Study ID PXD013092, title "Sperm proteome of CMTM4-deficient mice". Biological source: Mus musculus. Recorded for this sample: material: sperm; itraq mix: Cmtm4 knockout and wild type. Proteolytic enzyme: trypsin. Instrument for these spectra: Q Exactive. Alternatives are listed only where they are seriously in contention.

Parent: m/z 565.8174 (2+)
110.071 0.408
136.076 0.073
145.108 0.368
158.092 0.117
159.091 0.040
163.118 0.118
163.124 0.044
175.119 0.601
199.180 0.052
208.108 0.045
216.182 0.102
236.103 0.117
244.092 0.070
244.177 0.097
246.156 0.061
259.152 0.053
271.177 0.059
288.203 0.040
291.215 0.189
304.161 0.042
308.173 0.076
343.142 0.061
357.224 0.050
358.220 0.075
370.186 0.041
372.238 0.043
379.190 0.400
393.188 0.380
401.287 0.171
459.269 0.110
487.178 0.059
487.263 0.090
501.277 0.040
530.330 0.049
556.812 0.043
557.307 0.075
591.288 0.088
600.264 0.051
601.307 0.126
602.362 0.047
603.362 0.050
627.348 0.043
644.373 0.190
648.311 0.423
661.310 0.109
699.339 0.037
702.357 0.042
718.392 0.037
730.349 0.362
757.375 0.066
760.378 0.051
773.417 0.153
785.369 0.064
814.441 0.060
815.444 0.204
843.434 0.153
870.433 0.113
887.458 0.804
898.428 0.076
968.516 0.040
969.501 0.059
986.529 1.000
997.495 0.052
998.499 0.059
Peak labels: 175.119 [y1 +R] | 288.203 [y2 +L] | 401.287 [y3 +L] | 530.330 [y4 +E] | 644.373 [y5 +N] | 773.417 [y6 +E] | 887.458 [y7 +N] | 244.177 [b1 +[+144.1021]-V] | 358.220 [b2 +N] | 487.263 [b3 +E] | 601.307 [b4 +N] | 730.349 [b5 +E] | 843.434 [b6 +L] | 158.092 [y1-17] | 271.177 [y2-17] | 627.348 [y5-17] | 870.433 [y7-17] | 216.182 [a1] | 459.269 [a3] | 702.357 [a5] | 815.444 [a6] | 556.812 [parent-18(2+)] | 557.307 [parent-17(2+)] | 487.178 [internal-NENE] | 145.108 [cleaved tag]
Rank 1: [+144.1021]-VNENELLR
Confidence: secure, 99%
Modified residues: an iTRAQ 4-plex tag on the N-terminus; Molecular formula: C45[13C]3H83N14[15N]O16; Bond coverage: 7 of 7; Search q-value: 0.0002; Protein match: Thyroid hormone receptor interactor 11 (Trip11, B2RY51); Stretches of unproven order: none